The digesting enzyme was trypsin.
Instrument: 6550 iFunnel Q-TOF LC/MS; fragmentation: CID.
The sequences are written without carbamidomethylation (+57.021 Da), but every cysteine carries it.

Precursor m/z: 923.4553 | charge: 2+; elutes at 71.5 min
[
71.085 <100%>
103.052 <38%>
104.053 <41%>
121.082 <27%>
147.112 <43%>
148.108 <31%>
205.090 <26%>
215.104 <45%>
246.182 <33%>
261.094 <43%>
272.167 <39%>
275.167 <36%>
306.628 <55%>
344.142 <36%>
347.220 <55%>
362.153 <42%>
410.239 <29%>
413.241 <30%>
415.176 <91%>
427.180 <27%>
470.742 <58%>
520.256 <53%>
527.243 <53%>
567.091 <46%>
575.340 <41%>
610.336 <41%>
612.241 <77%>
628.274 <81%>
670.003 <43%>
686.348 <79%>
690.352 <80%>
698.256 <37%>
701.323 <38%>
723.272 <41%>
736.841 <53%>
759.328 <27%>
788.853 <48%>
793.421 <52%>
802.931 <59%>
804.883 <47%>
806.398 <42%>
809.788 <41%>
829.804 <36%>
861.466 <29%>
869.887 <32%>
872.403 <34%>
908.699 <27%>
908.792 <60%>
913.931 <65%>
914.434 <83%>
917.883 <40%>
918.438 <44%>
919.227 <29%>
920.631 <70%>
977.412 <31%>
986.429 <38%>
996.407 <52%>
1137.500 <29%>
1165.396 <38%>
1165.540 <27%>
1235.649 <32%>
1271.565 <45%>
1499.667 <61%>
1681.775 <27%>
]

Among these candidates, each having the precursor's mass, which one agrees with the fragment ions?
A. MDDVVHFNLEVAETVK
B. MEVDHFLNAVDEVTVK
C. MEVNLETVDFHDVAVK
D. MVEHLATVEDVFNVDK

B, namely MEVDHFLNAVDEVTVK.

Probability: 99%
Fragment matches: 104.053 imm(M); 147.112 y1; 246.182 y2; 261.094 b2; 575.340 y5; 612.241 b5; 759.328 b6; 793.421 y14^2; 872.403 b7; 914.434 parent-H2O^2; 986.429 b8; 1271.565 b11; 1499.667 b13; 1681.775 b15-H2O